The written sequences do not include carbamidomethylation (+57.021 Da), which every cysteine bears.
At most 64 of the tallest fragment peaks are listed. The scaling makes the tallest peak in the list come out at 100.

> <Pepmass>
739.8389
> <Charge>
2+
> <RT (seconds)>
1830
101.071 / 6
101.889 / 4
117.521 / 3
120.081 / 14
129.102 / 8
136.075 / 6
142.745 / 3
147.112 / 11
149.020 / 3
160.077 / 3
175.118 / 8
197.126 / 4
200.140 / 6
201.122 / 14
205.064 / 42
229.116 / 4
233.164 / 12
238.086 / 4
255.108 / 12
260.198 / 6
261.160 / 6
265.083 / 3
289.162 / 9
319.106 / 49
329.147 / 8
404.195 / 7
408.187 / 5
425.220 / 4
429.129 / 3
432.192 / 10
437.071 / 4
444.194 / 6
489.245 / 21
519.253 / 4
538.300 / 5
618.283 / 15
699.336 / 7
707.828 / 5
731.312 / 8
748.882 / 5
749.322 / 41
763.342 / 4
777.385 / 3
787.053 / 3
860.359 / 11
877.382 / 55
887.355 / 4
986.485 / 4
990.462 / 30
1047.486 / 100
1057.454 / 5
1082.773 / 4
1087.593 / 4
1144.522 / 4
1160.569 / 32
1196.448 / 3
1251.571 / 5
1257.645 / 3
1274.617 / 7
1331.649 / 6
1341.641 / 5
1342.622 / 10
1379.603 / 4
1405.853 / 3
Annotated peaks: y1 +R 175.118; y2 +N 289.162; y4 +AE 489.245; y5 +E 618.283; y6 +M 749.322; y7 +Q 877.382; y8 +L 990.462; y9 +G 1047.486; y10 +L 1160.569; y11 +N 1274.617; b2 +M[Oxidation]G 205.064; b3 +N 319.106; b4 +L 432.192; y6-H2O 731.312; y7-NH3 860.359; b3-CH4SO 255.108; b6-CH4SO 538.300; a4 404.195; imm(Q) 101.071
Shortlist:
  M[Oxidation]GNLGLQMEAENR (99%)
Formula: C58H99N19O22S2; Explained intensity: 66%; Precursor neutral mass: 1477.663 Da

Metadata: Origin (species): Homo sapiens. Digestion protease: trypsin. Ion dissociation was performed by HCD.